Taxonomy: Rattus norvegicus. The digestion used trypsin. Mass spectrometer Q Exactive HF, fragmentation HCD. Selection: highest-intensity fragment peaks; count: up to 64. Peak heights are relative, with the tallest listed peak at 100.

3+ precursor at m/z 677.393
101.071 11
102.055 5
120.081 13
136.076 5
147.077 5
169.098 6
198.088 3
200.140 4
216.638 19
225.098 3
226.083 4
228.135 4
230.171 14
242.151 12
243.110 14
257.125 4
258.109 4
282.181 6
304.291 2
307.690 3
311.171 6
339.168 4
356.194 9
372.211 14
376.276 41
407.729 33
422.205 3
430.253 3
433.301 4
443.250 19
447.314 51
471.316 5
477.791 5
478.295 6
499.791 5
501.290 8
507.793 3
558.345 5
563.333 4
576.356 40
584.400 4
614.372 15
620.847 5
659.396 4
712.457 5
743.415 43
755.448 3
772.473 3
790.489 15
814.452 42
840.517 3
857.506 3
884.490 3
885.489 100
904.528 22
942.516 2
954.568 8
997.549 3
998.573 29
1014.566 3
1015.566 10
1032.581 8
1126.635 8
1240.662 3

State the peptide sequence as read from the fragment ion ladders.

The precursor at m/z 677.393 with charge 3+ has a neutral mass of 2029.157 Da.

y-ion ladder, read starting at the C-terminus, from H2O plus a proton (19.018):
y1 376.276: +357.258 = K(+229.16)
y2 447.314: +71.038 = A
y3 576.356: +129.042 = E
y5 790.489: +214.133 = a gap, perhaps L/I + T
y6 904.528: +114.039 = N
y7 1032.581: +128.053 = Q
The whole peptide (MH+) lies 997.58 above the last y ion, matching a gap (residues unknown)

Start at 1.007 (a proton) and follow the b series from the N-terminus:
b2 430.253: +429.246 = a gap, perhaps A + E, after taking off the terminal +229.16
b3 501.290: +71.037 = A
b4 614.372: +113.082 = L/I
b5 743.415: +129.043 = E
b6 814.452: +71.037 = A
b7 885.489: +71.037 = A
b8 998.573: +113.084 = L/I
b9 1126.635: +128.062 = Q

Partial sequence: <gap 429.246>ALEAALQN<gap 214.133>EAK[+229.1629]. Read L as L or I.

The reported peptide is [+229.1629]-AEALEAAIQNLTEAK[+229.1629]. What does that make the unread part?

[+229.1629]-AE weighs 429.243, for the gap of 429.246.
LT weighs 214.132, for the gap of 214.133.
Total: 2029.146 Da calculated, 2029.157 Da from the precursor.

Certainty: 0.99
Peaks accounted for:
| m/z | ion |
|---|---|
| 376.276 | y1 |
| 447.314 | y2 |
| 576.356 | y3 |
| 790.489 | y5 |
| 904.528 | y6 |
| 1032.581 | y7 |
| 430.253 | b2 |
| 501.290 | b3 |
| 614.372 | b4 |
| 743.415 | b5 |
| 814.452 | b6 |
| 885.489 | b7 |
| 998.573 | b8 |
| 1126.635 | b9 |
| 558.345 | y3-H2O |
| 659.396 | y4-H2O |
| 772.473 | y5-H2O |
| 1015.566 | y7-NH3 |
| 507.793 | y7-H2O^2 |
| 200.140 | int NL-CO |
| 228.135 | int NL |
| 242.151 | int IQ |
| 243.110 | int QN |
| 356.194 | int IQN |
| 101.071 | imm(Q) |
| 102.055 | imm(E) |
| 230.171 | intact tag |